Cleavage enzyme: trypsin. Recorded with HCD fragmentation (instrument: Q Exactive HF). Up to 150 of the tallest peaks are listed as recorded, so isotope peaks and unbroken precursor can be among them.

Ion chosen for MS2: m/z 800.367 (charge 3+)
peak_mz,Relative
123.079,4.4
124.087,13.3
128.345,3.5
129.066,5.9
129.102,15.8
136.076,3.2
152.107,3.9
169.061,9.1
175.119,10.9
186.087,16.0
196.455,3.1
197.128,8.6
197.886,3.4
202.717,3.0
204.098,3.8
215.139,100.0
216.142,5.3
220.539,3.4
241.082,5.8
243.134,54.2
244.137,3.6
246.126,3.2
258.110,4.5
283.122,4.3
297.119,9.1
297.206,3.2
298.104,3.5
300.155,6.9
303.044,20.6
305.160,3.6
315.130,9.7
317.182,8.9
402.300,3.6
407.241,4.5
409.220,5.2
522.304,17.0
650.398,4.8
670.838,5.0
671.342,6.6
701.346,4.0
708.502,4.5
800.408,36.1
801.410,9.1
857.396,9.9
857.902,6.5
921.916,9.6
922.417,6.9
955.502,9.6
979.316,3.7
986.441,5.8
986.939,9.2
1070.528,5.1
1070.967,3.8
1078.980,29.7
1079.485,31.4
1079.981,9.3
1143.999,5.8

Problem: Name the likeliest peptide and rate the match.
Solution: LEGQEEEEDNRDSSMKLSFR
Reliability: 0.99

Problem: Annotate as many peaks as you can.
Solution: y1 175.119, y3 409.220, y4 522.304, y5 650.398, y8 955.502, y9 1070.528, y11²⁺ 670.838, y14²⁺ 857.396, y15²⁺ 921.916, y16²⁺ 986.441, y18²⁺ 1078.980, b2 243.134, b3 300.155, y2-NH3 305.160, b17-H2O²⁺ 986.939, a2 215.139, internal GQ 186.087, internal QE 258.110, internal EGQ-H2O 297.119, internal EGQ 315.130, a2 isotope 216.142, b2 isotope 244.137, y11²⁺ isotope 671.342, y14²⁺ isotope 857.902, y15²⁺ isotope 922.417, y18²⁺ isotope 1079.485, y18²⁺ 2nd isotope 1079.981

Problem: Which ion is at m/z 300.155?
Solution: m/z 300.155: b3, the first 3 residues (LEG), charge 1+.